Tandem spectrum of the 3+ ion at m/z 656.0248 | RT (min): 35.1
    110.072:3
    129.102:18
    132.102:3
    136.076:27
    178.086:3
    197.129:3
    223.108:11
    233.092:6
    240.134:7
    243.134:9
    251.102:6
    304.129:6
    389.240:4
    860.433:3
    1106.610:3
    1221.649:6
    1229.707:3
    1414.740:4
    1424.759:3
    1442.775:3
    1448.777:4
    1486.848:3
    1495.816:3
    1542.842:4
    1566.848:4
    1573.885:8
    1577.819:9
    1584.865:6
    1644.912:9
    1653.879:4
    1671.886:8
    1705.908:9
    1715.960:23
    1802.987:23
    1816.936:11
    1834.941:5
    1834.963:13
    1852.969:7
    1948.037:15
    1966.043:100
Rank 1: YSAASKEKKLDQVEKEL (prob. 90%)
PTMs: none
Theoretical neutral mass: 1965.0419 Da
Matched intensity: 75%
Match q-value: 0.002
Order not fixed by the main ion series: K6-E7, K8-L10, Q12-V13
Interpreted peaks: y1 at 132.102 | imm(Y) at 136.076 | a2 at 223.108 | b2-H2O at 233.092 | y2-H2O at 243.134 | b2 at 251.102 | b3-H2O at 304.129 | y3 at 389.240 | y7 at 860.433 | b10 at 1106.610 | b11 at 1221.649 | y10 at 1229.707 | b13 at 1448.777 | y12 at 1486.848 | y13 at 1573.885 | b14 at 1577.819 | y14 at 1644.912 | b15 at 1705.908 | y15 at 1715.960 | y16 at 1802.987 | b16-H2O at 1816.936 | b16 at 1834.963 | precursor at 1966.043

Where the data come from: Source organism: Mus musculus. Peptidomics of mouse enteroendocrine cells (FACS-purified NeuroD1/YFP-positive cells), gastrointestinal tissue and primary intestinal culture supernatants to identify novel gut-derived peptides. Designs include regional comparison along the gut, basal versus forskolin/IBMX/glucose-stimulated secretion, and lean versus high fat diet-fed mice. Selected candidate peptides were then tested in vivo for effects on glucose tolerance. Protease digestion: not performed. MS/MS acquired on Q Exactive.